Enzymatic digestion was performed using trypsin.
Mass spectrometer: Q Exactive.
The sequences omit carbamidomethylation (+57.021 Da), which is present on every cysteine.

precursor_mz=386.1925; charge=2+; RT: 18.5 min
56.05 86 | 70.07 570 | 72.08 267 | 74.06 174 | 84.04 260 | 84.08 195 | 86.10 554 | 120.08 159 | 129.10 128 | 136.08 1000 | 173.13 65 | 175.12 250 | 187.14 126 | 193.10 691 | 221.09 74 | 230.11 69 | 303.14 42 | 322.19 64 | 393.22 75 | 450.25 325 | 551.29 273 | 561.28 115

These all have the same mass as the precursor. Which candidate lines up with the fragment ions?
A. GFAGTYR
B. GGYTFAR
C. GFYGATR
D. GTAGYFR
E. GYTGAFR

Final answer: E, GYTGAFR.

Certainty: 99%
Annotated peaks:
74.06 immonium T
120.08 immonium F
136.08 immonium Y
175.12 y1
193.10 a2
221.09 b2
230.11 TGA internal
322.19 y2
393.22 y3
450.25 y4
551.29 y5